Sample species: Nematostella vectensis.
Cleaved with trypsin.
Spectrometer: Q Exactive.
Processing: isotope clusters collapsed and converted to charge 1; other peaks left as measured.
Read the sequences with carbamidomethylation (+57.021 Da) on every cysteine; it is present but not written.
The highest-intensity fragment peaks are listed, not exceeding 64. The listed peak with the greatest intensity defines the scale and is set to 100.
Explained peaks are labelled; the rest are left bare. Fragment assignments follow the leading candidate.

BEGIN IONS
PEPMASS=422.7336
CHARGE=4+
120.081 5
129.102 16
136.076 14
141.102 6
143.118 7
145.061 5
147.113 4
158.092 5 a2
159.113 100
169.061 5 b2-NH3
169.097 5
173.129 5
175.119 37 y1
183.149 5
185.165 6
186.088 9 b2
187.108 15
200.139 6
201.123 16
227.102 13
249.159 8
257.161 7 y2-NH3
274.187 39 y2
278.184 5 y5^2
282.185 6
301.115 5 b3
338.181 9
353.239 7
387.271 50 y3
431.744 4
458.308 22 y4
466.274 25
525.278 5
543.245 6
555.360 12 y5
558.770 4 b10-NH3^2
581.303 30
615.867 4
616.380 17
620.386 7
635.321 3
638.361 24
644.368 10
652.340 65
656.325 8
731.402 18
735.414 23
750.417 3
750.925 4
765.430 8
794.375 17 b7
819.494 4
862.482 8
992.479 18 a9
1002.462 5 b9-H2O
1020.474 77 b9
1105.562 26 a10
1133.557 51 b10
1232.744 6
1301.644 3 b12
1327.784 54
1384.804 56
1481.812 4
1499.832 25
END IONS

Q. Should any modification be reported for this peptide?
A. None to report.

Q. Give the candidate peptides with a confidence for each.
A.
  GQDLKDHPEIPALVR | 99%

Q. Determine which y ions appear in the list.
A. y1, y2, y3, y4 and y5.